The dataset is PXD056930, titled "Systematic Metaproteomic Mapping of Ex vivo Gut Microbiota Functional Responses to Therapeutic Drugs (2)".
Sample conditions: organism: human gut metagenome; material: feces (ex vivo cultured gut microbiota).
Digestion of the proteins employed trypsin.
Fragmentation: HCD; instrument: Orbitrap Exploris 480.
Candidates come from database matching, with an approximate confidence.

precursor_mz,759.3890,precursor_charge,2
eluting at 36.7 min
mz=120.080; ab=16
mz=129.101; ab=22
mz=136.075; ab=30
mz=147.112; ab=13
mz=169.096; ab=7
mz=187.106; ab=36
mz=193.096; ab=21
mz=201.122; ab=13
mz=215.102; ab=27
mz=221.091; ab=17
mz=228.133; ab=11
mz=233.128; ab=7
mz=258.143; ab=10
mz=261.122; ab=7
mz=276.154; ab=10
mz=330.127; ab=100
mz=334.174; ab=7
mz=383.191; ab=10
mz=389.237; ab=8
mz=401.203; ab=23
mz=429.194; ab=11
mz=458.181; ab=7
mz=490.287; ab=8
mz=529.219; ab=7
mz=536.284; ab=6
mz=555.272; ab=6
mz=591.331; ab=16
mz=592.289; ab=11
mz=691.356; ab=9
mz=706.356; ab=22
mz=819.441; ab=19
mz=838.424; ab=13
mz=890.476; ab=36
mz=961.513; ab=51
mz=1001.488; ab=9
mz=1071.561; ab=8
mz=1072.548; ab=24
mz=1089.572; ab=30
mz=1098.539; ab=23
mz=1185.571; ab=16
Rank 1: VDDVQAAIDTTIEK (confidence 99%)
Modified residues: none; Monoisotopic mass: 1516.7621 Da; Precursor error: +0.9 ppm; Intensity explained: 67%; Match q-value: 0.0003; Measured neutral mass: 1516.763 Da
Peak identities: 147.112 y1 | 276.154 y2 | 389.237 y3 | 490.287 y4 | 591.331 y5 | 706.356 y6 | 819.441 y7 | 890.476 y8 | 961.513 y9 | 1089.572 y10 | 215.102 b2 | 330.127 b3 | 429.194 b4 | 129.101 y1-18 | 258.143 y2-18 | 1071.561 y10-18 | 1072.548 y10-17 | 536.284 y10-18^2 | 187.106 a2 | 401.203 a4 | 228.133 VQ internal